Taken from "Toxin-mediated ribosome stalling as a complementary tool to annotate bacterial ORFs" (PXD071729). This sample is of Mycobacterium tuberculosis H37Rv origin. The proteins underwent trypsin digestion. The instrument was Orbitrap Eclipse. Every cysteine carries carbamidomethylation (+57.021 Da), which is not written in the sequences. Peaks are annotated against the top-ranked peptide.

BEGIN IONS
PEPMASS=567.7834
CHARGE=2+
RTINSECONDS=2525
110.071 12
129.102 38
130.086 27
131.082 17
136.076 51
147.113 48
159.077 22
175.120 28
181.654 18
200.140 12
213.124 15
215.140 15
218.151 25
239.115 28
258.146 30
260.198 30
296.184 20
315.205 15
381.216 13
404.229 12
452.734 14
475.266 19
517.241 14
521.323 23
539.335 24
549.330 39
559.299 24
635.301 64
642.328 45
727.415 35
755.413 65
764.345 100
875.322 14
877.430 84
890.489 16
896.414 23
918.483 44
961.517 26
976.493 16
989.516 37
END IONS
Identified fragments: 175.120 = y1 +R; 404.229 = y4 +SAA; 475.266 = y5 +A; 635.301 = y6 +C; 764.345 = y7 +E; 877.430 = y8 +L; 976.493 = y9 +V; 159.077 = b2 +SA; 258.146 = b3 +V; 131.082 = a2
Best match: SAVLECASAAR
Probability correct: 0.99
Modifications: only the fixed ones
Formula: C45H79N15O17S
Bond coverage: 7 of 10
Source protein: GMP reductase (guaB1, P9WKI3)
Protein positions: 317-327
Taxon: Mycobacterium tuberculosis
Measured neutral mass: 1133.552 Da
Peptide ends: one end was not made by the enzyme
Order taken from the database: S1-A2, S8-A10